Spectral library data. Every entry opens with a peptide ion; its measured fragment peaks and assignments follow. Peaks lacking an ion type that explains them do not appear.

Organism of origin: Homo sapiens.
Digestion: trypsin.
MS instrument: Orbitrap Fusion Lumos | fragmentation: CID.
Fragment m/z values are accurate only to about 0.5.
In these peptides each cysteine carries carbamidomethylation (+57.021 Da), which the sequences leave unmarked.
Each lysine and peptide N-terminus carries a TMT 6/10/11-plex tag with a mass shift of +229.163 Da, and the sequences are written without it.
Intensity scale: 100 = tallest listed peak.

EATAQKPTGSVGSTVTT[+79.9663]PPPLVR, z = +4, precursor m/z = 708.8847
339.9	51	y6^2
481.0	15	y8^2 or y9-98^2
484.3	10	y4
531.2	7	b3
544.4	37	b6^2
678.3	33	y6
679.4	5	y6 iso1
730.2	3	b5
765.0	12	b11^2
859.4	8	y7
878.6	29	b14-18^2
887.6	31	b14^2
937.2	57	b15^2
960.4	25	y8
1029.3	100	b17-98^2
1059.5	4	y9
Reliability: 0.98